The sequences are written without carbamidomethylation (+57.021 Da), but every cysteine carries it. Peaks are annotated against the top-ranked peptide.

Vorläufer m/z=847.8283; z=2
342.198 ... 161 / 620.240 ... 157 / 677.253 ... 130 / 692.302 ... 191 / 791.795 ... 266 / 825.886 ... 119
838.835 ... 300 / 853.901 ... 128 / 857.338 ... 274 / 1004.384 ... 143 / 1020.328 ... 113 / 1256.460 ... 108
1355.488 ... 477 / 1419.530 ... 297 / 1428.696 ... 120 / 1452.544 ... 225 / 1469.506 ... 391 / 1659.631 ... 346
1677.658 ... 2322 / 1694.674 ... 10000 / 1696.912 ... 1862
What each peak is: y(5)+ 620.240 | y(8)+ +E(fe)FA 1020.328 | y(11)++ +VYA 677.253 | b(3)+ +ILD 342.198 | b(7)+ 857.338 | b(8)+ +F 1004.384 | b(12)+ 1419.530 | precursor-H2O++ 838.835 | precursor+ 1694.674
Rank 1: ILDVYAEFANDDEK with an iron(III) ion in place of three protons (+52.911 Da) (unlocalised) (0.40); else another sequence or form (0.60)
Neutral mass: 1693.642 Da

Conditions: Sample from Periconia digitata. Recorded for this sample: strain: Y3 (CNCM I-4278); material: mycelium. The proteins underwent trypsin digestion. Spectra were acquired on timsTOF Pro.